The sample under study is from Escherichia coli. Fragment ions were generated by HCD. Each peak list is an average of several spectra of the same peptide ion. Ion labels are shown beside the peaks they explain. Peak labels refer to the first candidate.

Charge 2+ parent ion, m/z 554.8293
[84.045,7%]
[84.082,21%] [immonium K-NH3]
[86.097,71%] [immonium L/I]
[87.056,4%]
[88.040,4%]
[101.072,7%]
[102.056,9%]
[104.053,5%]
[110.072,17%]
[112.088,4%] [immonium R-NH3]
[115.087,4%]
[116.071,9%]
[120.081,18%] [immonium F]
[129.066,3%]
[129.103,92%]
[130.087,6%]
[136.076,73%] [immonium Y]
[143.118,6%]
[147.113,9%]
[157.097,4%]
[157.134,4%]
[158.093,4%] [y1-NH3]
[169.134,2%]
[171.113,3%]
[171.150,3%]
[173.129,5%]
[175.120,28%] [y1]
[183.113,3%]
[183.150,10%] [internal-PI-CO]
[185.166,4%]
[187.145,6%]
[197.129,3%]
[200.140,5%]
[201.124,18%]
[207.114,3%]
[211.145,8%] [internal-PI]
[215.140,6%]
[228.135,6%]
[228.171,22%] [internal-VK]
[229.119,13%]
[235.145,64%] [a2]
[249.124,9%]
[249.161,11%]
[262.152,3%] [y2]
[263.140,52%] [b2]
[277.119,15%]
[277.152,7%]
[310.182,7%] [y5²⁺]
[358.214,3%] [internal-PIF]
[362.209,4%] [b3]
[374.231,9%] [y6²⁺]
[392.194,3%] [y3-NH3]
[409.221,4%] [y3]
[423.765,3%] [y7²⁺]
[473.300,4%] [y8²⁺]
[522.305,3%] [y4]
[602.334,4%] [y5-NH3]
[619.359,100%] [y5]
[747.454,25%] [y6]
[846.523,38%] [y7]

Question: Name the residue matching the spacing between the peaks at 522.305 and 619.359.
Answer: Gap 97.054: proline (P), residue mass 97.053.

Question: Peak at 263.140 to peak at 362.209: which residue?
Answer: For a gap of 99.069, the match is valine (V), with residue mass 99.068.

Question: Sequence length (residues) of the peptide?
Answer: Number of residues: 9.

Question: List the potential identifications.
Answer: YVVKPIFSR - firm, 99%

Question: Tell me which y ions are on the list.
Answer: y1, y2, y3, y4, y5, y6, y7 and y8.